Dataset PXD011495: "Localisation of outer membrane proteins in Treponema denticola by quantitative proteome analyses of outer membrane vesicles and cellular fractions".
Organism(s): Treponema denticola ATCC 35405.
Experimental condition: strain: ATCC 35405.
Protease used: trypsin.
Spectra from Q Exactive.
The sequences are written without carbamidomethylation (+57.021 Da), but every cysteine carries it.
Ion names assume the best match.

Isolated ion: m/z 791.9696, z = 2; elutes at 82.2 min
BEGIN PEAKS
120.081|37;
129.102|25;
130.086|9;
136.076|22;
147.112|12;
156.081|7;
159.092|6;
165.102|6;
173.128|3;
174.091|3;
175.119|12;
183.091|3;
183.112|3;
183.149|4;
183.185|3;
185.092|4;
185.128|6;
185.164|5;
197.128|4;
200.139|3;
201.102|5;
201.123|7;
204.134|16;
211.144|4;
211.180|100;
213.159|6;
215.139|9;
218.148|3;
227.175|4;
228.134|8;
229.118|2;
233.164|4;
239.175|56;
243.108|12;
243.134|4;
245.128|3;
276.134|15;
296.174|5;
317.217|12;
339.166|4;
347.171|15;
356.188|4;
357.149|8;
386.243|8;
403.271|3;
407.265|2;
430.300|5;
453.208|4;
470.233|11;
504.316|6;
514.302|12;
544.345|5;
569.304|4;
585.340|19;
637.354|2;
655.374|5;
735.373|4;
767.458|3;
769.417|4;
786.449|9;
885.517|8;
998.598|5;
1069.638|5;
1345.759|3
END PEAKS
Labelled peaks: 147.11 -> y1 | 204.13 -> y2 | 317.22 -> y3 | 430.30 -> y4 | 544.35 -> y5 | 786.45 -> y7 | 885.52 -> y8 | 998.60 -> y9 | 1069.64 -> y10 | 239.18 -> b2 | 386.24 -> b3 | 514.30 -> b4 | 585.34 -> b5 | 129.10 -> y1-H2O | 130.09 -> y1-NH3 | 655.37 -> y6-NH3 | 769.42 -> y7-NH3 | 211.18 -> a2 | 185.13 -> int. AL | 185.16 -> int. LV-CO | 200.14 -> int. NL-CO | 213.16 -> int. LV | 227.18 -> int. LL | 228.13 -> int. NL | 243.11 -> int. NQ | 276.13 -> int. FQ | 347.17 -> int. FQA | 357.15 -> int. NQN | 470.23 -> int. NQNL | 120.08 -> imm(F)
Sequence: [+26.0157]-LVFQALVNQNLLGK (strong)
Theoretical neutral mass: 1581.9243 Da | Share of listed intensity explained: 73% | Bond coverage: 11 of 13 | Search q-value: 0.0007 | Protein: Glyceraldehyde-3-phosphate dehydrogenase (gap, Q73MM0) | Protein positions: 14-27 | Organism: Treponema denticola | Observed mass: 1581.925 Da | Residues whose order the peaks leave open: L1-V2, N8-Q9